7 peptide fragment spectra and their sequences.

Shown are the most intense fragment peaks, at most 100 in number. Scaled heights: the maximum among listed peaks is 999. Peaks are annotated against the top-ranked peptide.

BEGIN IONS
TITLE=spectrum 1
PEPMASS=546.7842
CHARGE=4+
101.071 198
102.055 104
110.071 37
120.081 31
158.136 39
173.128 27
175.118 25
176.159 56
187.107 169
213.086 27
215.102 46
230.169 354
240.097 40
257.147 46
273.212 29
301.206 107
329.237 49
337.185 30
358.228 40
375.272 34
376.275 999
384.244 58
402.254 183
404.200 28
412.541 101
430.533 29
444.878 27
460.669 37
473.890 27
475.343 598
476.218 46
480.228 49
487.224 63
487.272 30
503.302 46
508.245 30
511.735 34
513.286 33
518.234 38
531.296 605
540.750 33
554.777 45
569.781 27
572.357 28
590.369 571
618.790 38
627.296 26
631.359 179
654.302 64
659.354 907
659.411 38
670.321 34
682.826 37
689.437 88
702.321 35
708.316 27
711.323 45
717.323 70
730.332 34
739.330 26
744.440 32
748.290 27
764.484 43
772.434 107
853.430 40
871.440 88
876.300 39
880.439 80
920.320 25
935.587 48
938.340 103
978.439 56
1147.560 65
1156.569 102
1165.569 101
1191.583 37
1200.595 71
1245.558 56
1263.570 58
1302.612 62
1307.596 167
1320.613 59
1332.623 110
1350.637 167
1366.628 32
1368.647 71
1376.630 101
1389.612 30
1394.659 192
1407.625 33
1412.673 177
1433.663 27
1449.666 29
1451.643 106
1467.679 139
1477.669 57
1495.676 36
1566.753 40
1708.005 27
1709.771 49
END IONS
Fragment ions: 376.275 is y1, 475.343 is y2, 590.369 is y3, 689.437 is y4, 1412.673 is y11, 301.206 is b1, 402.254 is b2, 531.296 is b3, 659.354 is b4, 772.434 is b5, 1307.596 is b10, 1495.676 is b12, 1709.771 is b14, 572.357 is y3-H2O, 384.244 is b2-H2O, 513.286 is b3-H2O, 1477.669 is b12-H2O, 273.212 is a1, 503.302 is a3, 631.359 is a4, 744.440 is a5, 1467.679 is a12, 187.107 is int. VD-CO, 215.102 is int. VD, 101.071 is imm Q, 102.055 is imm E, 230.169 is tag ion
Possible identities:
1. (tmt)-ATEQIPDGLDSTVDVK(tmt) plus a calcium ion in place of two protons (+37.947 Da), site not determined (confidence 0.90)

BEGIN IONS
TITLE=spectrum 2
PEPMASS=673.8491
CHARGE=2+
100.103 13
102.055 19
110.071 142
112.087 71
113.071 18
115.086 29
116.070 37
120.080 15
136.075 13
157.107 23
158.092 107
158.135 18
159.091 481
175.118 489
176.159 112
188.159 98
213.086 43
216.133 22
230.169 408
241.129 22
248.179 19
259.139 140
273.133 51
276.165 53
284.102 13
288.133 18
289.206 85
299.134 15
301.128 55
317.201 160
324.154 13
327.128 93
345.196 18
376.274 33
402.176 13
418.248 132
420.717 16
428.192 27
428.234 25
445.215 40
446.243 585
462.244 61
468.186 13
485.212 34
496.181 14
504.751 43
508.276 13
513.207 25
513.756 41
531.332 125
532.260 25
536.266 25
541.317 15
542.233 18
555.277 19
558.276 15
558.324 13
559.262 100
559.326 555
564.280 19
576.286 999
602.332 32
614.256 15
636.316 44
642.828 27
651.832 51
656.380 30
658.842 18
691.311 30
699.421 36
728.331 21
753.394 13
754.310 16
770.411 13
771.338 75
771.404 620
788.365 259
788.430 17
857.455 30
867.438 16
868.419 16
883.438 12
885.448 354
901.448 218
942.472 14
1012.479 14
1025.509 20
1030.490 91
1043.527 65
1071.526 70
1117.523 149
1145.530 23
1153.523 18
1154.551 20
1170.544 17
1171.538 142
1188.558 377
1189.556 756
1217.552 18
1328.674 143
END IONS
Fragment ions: 175.118 is y1, 276.165 is y2, 462.244 is y3, 576.286 is y4, 691.311 is y5, 788.365 is y6, 901.448 is y7, 1030.490 is y8, 317.201 is b1, 446.243 is b2, 559.326 is b3, 656.380 is b4, 771.404 is b5, 885.448 is b6, 1071.526 is b7, 157.107 is y1-H2O, 158.092 is y1-NH3, 259.139 is y2-NH3, 445.215 is y3-NH3, 558.276 is y4-H2O, 559.262 is y4-NH3, 771.338 is y6-NH3, 883.438 is y7-H2O, 1012.479 is y8-H2O, 428.234 is b2-H2O, 541.317 is b3-H2O, 753.394 is b5-H2O, 867.438 is b6-H2O, 868.419 is b6-NH3, 289.206 is a1, 418.248 is a2, 531.332 is a3, 857.455 is a6, 1043.527 is a7, 213.086 is int. PD, 273.133 is int. NW-CO, 288.133 is int. WT, 301.128 is int. NW, 327.128 is int. PDN, 402.176 is int. NWT, 513.207 is int. PDNW, 614.256 is int. PDNWT, 102.055 is imm E, 112.087 is imm R-NH3, 159.091 is imm W, 230.169 is tag ion
Possible identities:
1. (tmt)-SELPDNWTR (confidence 0.99)
Calculated mass: 1345.6829 Da
Precursor error: +0.5 ppm
Source protein: START domain-containing protein (NEMVEDRAFT_v1g240754, A7RUB3)
Peptide ends: one end was not made by the enzyme

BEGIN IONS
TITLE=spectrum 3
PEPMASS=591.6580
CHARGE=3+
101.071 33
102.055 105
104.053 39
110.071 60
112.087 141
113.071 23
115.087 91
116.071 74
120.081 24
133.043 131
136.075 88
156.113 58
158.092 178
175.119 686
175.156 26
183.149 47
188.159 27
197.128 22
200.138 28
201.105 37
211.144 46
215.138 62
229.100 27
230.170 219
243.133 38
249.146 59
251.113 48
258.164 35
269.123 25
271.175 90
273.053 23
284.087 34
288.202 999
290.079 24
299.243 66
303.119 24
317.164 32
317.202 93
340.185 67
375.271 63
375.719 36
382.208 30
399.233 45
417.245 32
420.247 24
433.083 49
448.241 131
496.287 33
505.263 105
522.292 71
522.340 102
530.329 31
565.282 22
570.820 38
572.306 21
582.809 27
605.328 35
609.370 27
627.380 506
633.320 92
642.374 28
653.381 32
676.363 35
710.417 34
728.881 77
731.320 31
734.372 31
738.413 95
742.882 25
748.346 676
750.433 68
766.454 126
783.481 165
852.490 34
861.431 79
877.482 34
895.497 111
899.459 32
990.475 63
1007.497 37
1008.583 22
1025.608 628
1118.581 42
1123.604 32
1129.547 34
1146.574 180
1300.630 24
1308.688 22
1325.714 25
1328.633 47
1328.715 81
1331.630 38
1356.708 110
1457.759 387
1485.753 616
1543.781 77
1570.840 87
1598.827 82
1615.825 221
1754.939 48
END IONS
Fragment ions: 175.119 is y1, 288.202 is y2, 417.245 is y3, 530.329 is y4, 627.380 is y5, 783.481 is y6, 1025.608 is y8, 570.820 is y9++, 1325.714 is y11, 728.881 is y12++, 317.202 is b1, 448.241 is b2, 505.263 is b3, 633.320 is b4, 748.346 is b5, 861.431 is b6, 990.475 is b7, 1146.574 is b8, 1356.708 is b10, 1485.753 is b11, 1598.827 is b12, 158.092 is y1-NH3, 271.175 is y2-NH3, 399.233 is y3-H2O, 609.370 is y5-H2O, 766.454 is y6-NH3, 895.497 is y7-NH3, 1008.583 is y8-NH3, 1123.604 is y9-NH3, 1308.688 is y11-NH3, 731.320 is b5-NH3, 1129.547 is b8-NH3, 565.282 is b8-NH3++, 734.372 is b11-H2O++, 420.247 is a2, 605.328 is a4, 1118.581 is a8, 1328.715 is a10, 1457.759 is a11, 1570.840 is a12, 183.149 is int. PL-CO, 211.144 is int. PL, 215.138 is int. LE-CO, 243.133 is int. LE, 340.185 is int. PLE, 496.287 is int. LERP, 101.071 is imm Q, 102.055 is imm E, 104.053 is imm M, 112.087 is imm R-NH3, 230.170 is tag ion
Possible identities:
1. (tmt)-SMGQDLERPLELR (confidence 0.99)
Calculated mass: 1771.9454 Da
Precursor error: +3.8 ppm
Source protein: Desmoglein-1 (DSG1, Q02413)
Peptide ends: one end was not made by the enzyme

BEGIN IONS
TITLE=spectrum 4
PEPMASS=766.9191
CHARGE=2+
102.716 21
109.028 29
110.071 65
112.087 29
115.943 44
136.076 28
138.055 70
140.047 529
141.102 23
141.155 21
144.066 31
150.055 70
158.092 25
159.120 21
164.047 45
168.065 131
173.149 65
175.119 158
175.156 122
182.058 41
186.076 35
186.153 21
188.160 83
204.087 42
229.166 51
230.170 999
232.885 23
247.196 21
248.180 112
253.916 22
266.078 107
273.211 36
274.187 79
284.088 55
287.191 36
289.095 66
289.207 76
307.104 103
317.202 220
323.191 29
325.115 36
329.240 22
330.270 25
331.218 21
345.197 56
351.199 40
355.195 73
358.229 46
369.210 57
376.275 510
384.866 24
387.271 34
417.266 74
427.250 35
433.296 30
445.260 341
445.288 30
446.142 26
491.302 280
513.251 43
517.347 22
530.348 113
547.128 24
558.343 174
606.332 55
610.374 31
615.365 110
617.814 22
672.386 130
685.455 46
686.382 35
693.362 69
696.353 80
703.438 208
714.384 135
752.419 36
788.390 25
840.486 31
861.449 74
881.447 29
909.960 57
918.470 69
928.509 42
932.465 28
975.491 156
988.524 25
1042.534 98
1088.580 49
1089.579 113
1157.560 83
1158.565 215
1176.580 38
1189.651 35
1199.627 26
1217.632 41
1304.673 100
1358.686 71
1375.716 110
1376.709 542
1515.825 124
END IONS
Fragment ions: 376.275 is y1, 491.302 is y2, 606.332 is y3, 693.362 is y4, 861.449 is y6, 918.470 is y7, 975.491 is y8, 1088.580 is y9, 317.202 is b1, 445.260 is b2, 558.343 is b3, 615.365 is b4, 672.386 is b5, 1042.534 is b9, 1157.560 is b10, 427.250 is b2-H2O, 752.419 is b6-NH3, 289.207 is a1, 417.266 is a2, 530.348 is a3, 230.170 is tag ion
Possible identities:
1. (tmt)-SQLGGPASDDK(tmt) (confidence 0.99)
Calculated mass: 1531.8248 Da
Precursor error: -0.7 ppm
Source protein: Tudor domain-containing protein (NEMVEDRAFT_v1g246510, A7SP53)
Peptide ends: one end was not made by the enzyme

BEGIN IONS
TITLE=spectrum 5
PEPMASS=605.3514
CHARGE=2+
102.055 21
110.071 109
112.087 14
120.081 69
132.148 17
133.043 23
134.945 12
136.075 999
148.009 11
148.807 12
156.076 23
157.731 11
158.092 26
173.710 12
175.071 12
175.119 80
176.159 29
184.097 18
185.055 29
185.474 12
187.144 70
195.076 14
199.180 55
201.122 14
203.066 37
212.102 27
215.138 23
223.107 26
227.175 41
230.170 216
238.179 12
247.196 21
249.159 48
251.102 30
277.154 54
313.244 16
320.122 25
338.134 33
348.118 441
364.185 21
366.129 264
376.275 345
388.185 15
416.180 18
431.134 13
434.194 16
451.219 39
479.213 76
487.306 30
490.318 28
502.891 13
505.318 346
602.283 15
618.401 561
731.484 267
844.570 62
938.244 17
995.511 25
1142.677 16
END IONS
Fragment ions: 376.275 is y1, 505.318 is y2, 618.401 is y3, 731.484 is y4, 844.570 is y5, 203.066 is b2, 366.129 is b3, 479.213 is b4, 487.306 is y2-H2O, 185.055 is b2-H2O, 348.118 is b3-H2O, 175.071 is a2, 338.134 is a3, 451.219 is a4, 199.180 is int. LI-CO, 223.107 is int. SY-CO, 227.175 is int. LI, 249.159 is int. YL-CO, 251.102 is int. SY, 277.154 is int. YL, 364.185 is int. SYL, 102.055 is imm E, 136.075 is imm Y, 230.170 is tag ion
Possible identities:
1. DSYLILEK(tmt) (confidence 0.99)
Calculated mass: 1208.6855 Da
Precursor error: +2.2 ppm
Source protein: AAA+ ATPase domain-containing protein (NEMVEDRAFT_v1g244951, A7SFP4)

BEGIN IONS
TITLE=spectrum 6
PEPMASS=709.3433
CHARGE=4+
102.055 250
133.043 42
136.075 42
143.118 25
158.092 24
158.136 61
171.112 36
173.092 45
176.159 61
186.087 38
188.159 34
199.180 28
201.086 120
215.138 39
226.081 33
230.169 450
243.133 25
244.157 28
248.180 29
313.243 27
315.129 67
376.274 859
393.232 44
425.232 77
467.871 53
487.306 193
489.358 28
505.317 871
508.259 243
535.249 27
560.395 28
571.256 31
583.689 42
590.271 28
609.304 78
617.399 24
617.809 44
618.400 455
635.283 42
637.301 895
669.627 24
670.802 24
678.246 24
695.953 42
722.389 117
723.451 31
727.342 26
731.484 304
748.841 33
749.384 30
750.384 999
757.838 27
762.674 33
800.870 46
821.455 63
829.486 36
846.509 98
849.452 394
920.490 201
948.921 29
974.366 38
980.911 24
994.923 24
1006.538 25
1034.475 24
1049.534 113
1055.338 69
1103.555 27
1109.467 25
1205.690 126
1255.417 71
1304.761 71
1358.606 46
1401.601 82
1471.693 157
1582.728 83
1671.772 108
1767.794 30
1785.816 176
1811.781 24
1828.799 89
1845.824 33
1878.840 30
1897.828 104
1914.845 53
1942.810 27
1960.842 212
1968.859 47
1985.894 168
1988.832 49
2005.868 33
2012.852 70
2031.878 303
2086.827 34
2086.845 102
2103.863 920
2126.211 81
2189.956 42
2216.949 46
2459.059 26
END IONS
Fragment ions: 376.274 is y1, 505.317 is y2, 618.400 is y3, 731.484 is y4, 846.509 is y5, 1006.538 is y6, 800.870 is y11++, 1671.772 is y12, 1785.816 is y13, 1914.845 is y14, 1985.894 is y15, 393.232 is b1, 508.259 is b2, 637.301 is b3, 750.384 is b4, 849.452 is b5, 920.490 is b6, 1049.534 is b7, 1401.601 is b10, 1828.799 is b14, 1988.832 is b15, 2103.863 is b16, 2216.949 is b17, 2459.059 is b19, 487.306 is y2-H2O, 244.157 is y2-H2O++, 829.486 is y5-NH3, 1103.555 is y7-NH3, 1582.728 is y11-H2O, 1767.794 is y13-H2O, 1897.828 is y14-NH3, 948.921 is y14-H2O++, 1968.859 is y15-NH3, 1034.475 is y16-NH3++, 1811.781 is b14-NH3, 2086.845 is b16-NH3, 609.304 is a3, 722.389 is a4, 821.455 is a5, 1960.842 is a15, 143.118 is int. VA-CO, 158.092 is int. NA-CO, 171.112 is int. VA, 173.092 is int. AE-CO, 186.087 is int. NA, 201.086 is int. AE, 215.138 is int. EL-CO, 243.133 is int. EL, 315.129 is int. AEN, 102.055 is imm E, 133.043 is imm C(cam), 136.075 is imm Y, 230.169 is tag ion
Possible identities:
1. (tmt)-YDELVAENAELAENC(cam)DLLEK(tmt) plus a calcium ion in place of two protons (+37.947 Da), site not determined (confidence 0.90)
Source protein: Uncharacterized protein (NEMVEDRAFT_v1g246748, A7SQE6)

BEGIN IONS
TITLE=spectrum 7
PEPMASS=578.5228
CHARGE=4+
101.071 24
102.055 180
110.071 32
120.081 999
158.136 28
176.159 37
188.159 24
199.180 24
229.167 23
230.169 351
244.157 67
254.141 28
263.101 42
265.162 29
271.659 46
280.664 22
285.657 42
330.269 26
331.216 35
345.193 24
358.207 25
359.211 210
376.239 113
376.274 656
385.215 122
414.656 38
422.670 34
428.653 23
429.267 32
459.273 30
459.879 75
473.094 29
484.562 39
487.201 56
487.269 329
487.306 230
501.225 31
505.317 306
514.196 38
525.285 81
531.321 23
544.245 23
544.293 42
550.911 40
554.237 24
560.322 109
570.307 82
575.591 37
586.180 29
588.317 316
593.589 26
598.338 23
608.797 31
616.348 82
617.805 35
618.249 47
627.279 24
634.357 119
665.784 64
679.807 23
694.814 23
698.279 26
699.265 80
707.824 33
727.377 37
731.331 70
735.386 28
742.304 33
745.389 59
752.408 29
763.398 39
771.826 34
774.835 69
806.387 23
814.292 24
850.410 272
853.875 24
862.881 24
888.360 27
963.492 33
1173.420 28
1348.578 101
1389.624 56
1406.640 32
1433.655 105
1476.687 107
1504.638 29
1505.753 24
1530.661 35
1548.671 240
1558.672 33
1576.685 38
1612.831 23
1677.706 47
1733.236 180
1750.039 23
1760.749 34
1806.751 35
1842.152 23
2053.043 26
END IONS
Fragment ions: 376.274 is y1, 505.317 is y2, 634.357 is y3, 763.398 is y4, 618.249 is y8++, 1348.578 is y9, 731.331 is y10++, 1576.685 is y11, 359.211 is b1, 487.269 is b2, 588.317 is b3, 735.386 is b4, 850.410 is b5, 963.492 is b6, 1548.671 is b11, 1677.706 is b12, 1806.751 is b13, 487.306 is y2-H2O, 244.157 is y2-H2O++, 616.348 is y3-H2O, 745.389 is y4-H2O, 665.784 is y9-H2O++, 1558.672 is y11-H2O, 853.875 is y12-NH3++, 570.307 is b3-H2O, 1530.661 is b11-H2O, 331.216 is a1, 459.273 is a2, 560.322 is a3, 263.101 is int. FD, 473.094 is int. FD(ca)GD, 101.071 is imm Q, 102.055 is imm E, 120.081 is imm F, 230.169 is tag ion
Possible identities:
1. (tmt)-EQTFDILFDGDEEEK(tmt) and a calcium ion in place of two protons (+37.947 Da), position not fixed by the fragments (confidence 0.90)
Source protein: Actin-related protein 10 (NEMVEDRAFT_v1g51191, A7S805)

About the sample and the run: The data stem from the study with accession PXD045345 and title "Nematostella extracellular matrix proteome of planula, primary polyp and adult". The sample derives from Nematostella vectensis. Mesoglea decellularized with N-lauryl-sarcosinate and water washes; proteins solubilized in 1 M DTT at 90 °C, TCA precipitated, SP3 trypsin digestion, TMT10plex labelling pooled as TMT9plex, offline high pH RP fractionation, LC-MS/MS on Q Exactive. Proteins were subjected to digestion with trypsin. The mass spectrometer used for acquisition was Q Exactive.